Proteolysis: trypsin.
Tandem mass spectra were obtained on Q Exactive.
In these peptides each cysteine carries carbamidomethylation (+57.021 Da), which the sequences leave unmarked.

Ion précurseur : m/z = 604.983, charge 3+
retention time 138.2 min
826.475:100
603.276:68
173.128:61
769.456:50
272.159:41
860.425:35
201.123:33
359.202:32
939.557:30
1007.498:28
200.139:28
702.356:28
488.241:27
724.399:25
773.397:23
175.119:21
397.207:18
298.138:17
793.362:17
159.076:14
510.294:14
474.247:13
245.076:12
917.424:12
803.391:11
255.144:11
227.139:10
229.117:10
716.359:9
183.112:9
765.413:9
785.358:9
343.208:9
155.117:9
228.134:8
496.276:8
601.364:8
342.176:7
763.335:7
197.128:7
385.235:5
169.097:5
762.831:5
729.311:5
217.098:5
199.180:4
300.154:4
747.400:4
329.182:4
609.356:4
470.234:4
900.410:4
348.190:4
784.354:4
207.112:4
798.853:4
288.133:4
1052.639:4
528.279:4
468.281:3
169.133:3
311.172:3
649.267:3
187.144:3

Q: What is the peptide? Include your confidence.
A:
- VPAEVLSSLNSIDEPSR: secure

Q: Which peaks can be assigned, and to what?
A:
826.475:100 ?
603.276:68 y5
173.128:61 ?
769.456:50 ?
272.159:41 ?
860.425:35 ?
201.123:33 ?
359.202:32 y3
939.557:30 ?
1007.498:28 ?
200.139:28 ?
702.356:28 ?
488.241:27 y4
724.399:25 ?
773.397:23 y14^2+
175.119:21 y1
397.207:18 b4
298.138:17 internal PAE
793.362:17 ?
159.076:14 ?
510.294:14 internal PAEVL
474.247:13 ?
245.076:12 ?
917.424:12 y8
803.391:11 y7
255.144:11 ?
227.139:10 ?
229.117:10 ?
716.359:9 y6
183.112:9 ?
765.413:9 b8-H2O
785.358:9 ?
343.208:9 ?
155.117:9 ?
228.134:8 ?
496.276:8 b5
601.364:8 ?
342.176:7 y3-NH3
763.335:7 ?
197.128:7 b2
385.235:5 ?
169.097:5 ?
762.831:5 ?
729.311:5 ?
217.098:5 ?
199.180:4 ?
300.154:4 internal AEV
747.400:4 ?
329.182:4 ?
609.356:4 b6
470.234:4 y4-H2O
900.410:4 y8-NH3
348.190:4 ?
784.354:4 ?
207.112:4 ?
798.853:4 ?
288.133:4 ?
1052.639:4 ?
528.279:4 ?
468.281:3 a5
169.133:3 a2
311.172:3 ?
649.267:3 ?
187.144:3 ?
Another precursor seems to contribute: SLFSAVEMAPR (2+, m/z 604.31): 201.123 b2, 343.208 y3, 348.190 b3, 474.247 y4, 702.356 y6, 860.425 y8, 1007.498 y9